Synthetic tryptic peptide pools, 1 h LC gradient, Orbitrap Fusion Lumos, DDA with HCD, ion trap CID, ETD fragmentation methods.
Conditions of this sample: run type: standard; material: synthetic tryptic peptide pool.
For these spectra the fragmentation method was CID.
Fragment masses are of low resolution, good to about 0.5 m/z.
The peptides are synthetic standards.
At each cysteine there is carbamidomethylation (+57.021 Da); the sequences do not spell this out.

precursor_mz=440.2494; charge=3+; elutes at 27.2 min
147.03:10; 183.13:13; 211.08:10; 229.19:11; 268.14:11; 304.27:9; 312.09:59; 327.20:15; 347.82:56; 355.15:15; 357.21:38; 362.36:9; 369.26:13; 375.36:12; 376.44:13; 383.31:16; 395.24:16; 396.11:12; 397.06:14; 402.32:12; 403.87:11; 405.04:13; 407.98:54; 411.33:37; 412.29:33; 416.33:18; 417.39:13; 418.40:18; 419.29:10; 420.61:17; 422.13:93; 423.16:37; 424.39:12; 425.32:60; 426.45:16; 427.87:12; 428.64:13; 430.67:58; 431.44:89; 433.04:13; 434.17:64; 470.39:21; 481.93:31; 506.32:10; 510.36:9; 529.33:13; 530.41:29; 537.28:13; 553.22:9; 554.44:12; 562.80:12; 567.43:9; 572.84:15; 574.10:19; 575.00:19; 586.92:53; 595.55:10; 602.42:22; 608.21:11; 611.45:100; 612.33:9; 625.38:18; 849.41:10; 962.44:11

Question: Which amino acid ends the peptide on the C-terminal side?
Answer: Lysine (K).

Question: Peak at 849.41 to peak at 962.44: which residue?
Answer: It works out to 113.03, which fits leucine or isoleucine (L/I) (residue mass 113.08).

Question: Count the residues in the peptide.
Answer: Residues: 12.

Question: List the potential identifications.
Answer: PPLSTESHIPLK, 99%

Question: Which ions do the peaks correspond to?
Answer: 611.45 is y11++, 425.32 is b8++, 347.82 is y6++, 407.98 is y11+++, 586.92 is b11++, 357.21 is y3, 481.93 is b9++, 530.41 is b10++, 470.39 is y4, 625.38 is b6, 395.24 is b4, 562.80 is y10++, 962.44 is b9, 506.32 is y9++, 849.41 is b8, 147.03 is y1, 304.27 is y5++ or b6-H2O++

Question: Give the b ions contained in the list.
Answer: b4, b6, b8, b9, b10 and b11.